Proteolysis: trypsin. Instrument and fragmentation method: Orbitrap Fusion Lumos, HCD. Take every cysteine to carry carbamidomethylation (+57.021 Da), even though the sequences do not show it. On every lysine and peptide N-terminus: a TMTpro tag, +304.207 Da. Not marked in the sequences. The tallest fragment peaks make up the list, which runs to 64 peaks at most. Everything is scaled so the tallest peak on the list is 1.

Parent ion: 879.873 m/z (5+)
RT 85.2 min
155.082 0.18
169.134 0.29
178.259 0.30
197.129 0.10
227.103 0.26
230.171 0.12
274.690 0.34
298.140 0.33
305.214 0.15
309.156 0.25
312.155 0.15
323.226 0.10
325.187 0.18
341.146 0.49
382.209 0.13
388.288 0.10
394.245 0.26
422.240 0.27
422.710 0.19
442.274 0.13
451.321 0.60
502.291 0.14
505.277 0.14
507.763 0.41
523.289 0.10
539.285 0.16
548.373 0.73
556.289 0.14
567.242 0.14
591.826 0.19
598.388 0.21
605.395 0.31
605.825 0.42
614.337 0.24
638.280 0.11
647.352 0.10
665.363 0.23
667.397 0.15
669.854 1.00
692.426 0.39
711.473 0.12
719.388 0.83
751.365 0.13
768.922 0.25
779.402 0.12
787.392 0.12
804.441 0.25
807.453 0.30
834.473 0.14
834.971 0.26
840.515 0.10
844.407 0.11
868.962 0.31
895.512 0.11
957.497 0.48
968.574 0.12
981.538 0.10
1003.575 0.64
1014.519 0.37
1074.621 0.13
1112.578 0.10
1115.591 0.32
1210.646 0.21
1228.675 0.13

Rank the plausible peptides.
HSEEGLGPVQVVAEIPDQPEALQPGPGITAAPVDSGPK [very strong]

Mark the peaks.
internal GP 155.082, internal PV-CO 169.134, internal PV 197.129, internal PE 227.103, y2²⁺ 274.690, internal PEA 298.140, cleaved tag 305.214, internal PGPG 309.156, internal PVD 312.155, internal PVQ 325.187, internal PDQ 341.146, internal GPVQ 382.209, internal PGPGI 422.240, b5²⁺ 422.710, b1 442.274, y1 451.321, y7²⁺ 502.291, b7²⁺ 507.763, internal PGPGIT 523.289, internal PEALQ 539.285, y2 548.373, b8²⁺ 556.289, internal PDQPE 567.242, y3 605.395, b9²⁺ 605.825, internal PDQPEA 638.280, b10²⁺ 669.854, y4 692.426, b11²⁺ 719.388, b12²⁺ 768.922, b4 787.392, b13²⁺ 804.441, y5 807.453, y15²⁺ 834.473, y15²⁺+i 834.971, b5 844.407, b14²⁺ 868.962, b6 957.497, y7 1003.575, b7 1014.519, y8 1074.621, b9 1210.646

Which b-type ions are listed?
b1, b4, b5, b6, b7, b8, b9, b10, b11, b12, b13 and b14.

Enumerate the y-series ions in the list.
y1, y2, y3, y4, y5, y7, y8 and y15.